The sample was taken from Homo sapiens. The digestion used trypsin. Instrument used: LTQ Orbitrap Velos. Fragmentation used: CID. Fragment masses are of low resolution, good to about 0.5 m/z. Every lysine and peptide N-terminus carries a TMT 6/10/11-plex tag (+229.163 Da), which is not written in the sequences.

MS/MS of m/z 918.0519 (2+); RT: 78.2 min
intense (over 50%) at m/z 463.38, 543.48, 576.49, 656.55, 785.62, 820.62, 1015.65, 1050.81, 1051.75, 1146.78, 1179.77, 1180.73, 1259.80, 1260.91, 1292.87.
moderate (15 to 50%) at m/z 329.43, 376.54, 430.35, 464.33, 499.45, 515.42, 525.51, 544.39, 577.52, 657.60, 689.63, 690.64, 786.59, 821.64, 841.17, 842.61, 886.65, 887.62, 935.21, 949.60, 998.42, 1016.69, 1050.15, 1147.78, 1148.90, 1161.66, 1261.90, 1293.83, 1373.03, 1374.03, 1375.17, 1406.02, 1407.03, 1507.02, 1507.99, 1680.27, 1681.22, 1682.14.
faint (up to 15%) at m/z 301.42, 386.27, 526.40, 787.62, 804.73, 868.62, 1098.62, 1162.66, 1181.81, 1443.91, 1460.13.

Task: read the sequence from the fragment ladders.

Neutral mass 1834.089 Da (precursor m/z 918.0519, 2+).

Beginning at water plus a proton (19.018), read the y ions from the C-terminus:
y1 376.54: +357.52 = K(+229.16)
y2 463.38: +86.84 = S
y3 576.49: +113.11 = L/I
y4 689.63: +113.14 = L/I
y5 820.62: +130.99 = M
y6 949.60: +128.98 = E
y7 1050.81: +101.21 = T
y8 1179.77: +128.96 = E
y9 1292.87: +113.10 = L/I
y10 1406.02: +113.15 = L/I
y11 1507.02: +101.00 = T
MH+ exceeds the last y ion by 328.08, corresponding to V with the terminal +229.16

The b ions, taken from the N-terminus, build up from a proton (1.007):
b1 329.43: +328.42 = V with the terminal +229.16
b2 430.35: +100.92 = T
b3 543.48: +113.13 = L/I
b4 656.55: +113.07 = L/I
b5 785.62: +129.07 = E
b6 886.65: +101.03 = T
b7 1015.65: +129.00 = E
b8 1146.78: +131.13 = M
b9 1259.80: +113.02 = L/I
b10 1373.03: +113.23 = L/I
Remainder from the last b ion to MH+ minus water: 444.06 = perhaps K(+229.16) + S (order unknown)

matched_peptide = VTLLETEMLLSK; calculated_mass = 1834.089 Da. The ladders do not distinguish L from I.

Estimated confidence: very strong
Fragment matches:
m/z 576.49: y3
m/z 543.48: b3
m/z 463.38: y2
m/z 1050.81: y7
m/z 785.62: b5
m/z 1015.65: b7
m/z 1179.77: y8
m/z 656.55: b4
m/z 820.62: y5
m/z 1259.80: b9
m/z 1292.87: y9
m/z 1260.91: b9 iso1
m/z 1180.73: y8 iso1
m/z 1051.75: y7 iso1
m/z 1146.78: b8
m/z 1507.02: y11
m/z 786.59: b5 iso1
m/z 1507.99: y11 iso1
m/z 376.54: y1
m/z 430.35: b2
m/z 689.63: y4
m/z 1016.69: b7 iso1
m/z 821.64: y5 iso1
m/z 1147.78: b8 iso1
m/z 949.60: y6
m/z 329.43: b1
m/z 1293.83: y9 iso1
m/z 544.39: b3 iso1
m/z 657.60: b4 iso1
m/z 1373.03: b10
m/z 1406.02: y10
m/z 464.33: y2 iso1
m/z 515.42: a3
m/z 886.65: b6
m/z 525.51: b3-H2O
m/z 1161.66: y8-H2O
m/z 690.64: y4 iso1
m/z 1374.03: b10 iso1
m/z 1407.03: y10 iso1
m/z 577.52: y3 iso1
m/z 1162.66: y8-H2O iso1
m/z 301.42: a1
m/z 868.62: b6-H2O